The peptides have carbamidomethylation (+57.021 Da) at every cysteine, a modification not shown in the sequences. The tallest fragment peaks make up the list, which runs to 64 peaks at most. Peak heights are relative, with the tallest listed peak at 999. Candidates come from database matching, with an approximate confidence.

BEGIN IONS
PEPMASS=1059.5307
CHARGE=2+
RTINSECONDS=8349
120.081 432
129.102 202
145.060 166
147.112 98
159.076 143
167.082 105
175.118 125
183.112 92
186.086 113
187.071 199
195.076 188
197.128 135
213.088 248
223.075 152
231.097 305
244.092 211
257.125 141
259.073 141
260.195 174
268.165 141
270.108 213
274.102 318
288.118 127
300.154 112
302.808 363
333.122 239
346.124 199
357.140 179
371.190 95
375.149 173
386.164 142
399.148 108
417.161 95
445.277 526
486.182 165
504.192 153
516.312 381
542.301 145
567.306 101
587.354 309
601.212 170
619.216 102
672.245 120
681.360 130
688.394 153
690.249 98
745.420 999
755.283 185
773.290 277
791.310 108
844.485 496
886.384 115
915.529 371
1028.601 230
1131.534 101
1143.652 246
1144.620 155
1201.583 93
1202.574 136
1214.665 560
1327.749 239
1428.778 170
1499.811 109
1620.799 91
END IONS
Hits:
#1 SGETEDATIADLAVGTAAGQIK	0.99
Modified residues: none | Monoisotopic mass: 2117.0488 Da | Mass error: -0.9 ppm | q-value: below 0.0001 | Source protein: Enolase (eno, B4EUF7) | Position in protein: 373-394 | Taxon: Proteus mirabilis | Measured neutral mass: 2117.047 Da | Order taken from the database: S1-G2, A10-D11, G19-Q20
Fragment matches:
147.112 → y1
260.195 → y2
445.277 → y4
516.312 → y5
587.354 → y6
688.394 → y7
745.420 → y8
844.485 → y9
915.529 → y10
1028.601 → y11
1214.665 → y13
1327.749 → y14
1428.778 → y15
145.060 → b2
274.102 → b3
375.149 → b4
504.192 → b5
619.216 → b6
690.249 → b7
791.310 → b8
129.102 → y1-H2O
357.140 → b4-H2O
486.182 → b5-H2O
601.212 → b6-H2O
672.245 → b7-H2O
773.290 → b8-H2O
886.384 → b9-H2O
159.076 → int. GT
186.086 → int. GQ
187.071 → int. GE
213.088 → int. ET-H2O
231.097 → int. ET
257.125 → int. AGQ
270.108 → int. GET-H2O
288.118 → int. GET
300.154 → int. IAD
346.124 → int. TED
371.190 → int. ADLA
417.161 → int. GETE

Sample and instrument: The study's record names Candida albicans and Proteus mirabilis HI4320. Experimental condition: strain: HI4320; medium: KBM cell culture medium; treatment: none (unconditioned medium); time: 5 h. Digestion: trypsin. Instrument | Q Exactive HF.